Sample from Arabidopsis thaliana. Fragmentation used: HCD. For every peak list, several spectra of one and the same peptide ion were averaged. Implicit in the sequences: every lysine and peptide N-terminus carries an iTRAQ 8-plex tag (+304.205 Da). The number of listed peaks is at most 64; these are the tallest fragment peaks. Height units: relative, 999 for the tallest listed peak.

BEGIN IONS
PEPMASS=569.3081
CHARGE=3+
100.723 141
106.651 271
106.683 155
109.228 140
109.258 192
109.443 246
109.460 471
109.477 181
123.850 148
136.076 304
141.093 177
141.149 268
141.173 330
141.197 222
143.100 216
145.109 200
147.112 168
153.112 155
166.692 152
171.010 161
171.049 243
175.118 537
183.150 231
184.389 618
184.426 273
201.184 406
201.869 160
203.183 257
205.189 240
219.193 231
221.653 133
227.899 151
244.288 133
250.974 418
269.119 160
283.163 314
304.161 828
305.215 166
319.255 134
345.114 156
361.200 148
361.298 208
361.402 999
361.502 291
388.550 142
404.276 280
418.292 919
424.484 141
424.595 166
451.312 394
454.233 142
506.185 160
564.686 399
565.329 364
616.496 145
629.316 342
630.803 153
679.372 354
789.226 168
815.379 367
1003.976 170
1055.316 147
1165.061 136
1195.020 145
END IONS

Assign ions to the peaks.
175.118: y(1)+ +R
304.161: y(2)+ +E
629.316: y(5)+ +PID
815.379: y(7)+ +GE
418.292: b(1)+ +I
565.329: b(2)+ +M(+15.99)
679.372: b(3)+ +N
305.215: intact tag

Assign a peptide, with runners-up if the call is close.
IM(+15.99)NVLGEPIDER
Estimated confidence: 99%

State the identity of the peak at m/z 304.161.
m/z: 304.161 | Ion: y(2)+ | Description: the last 2 residues (ER), charge 1+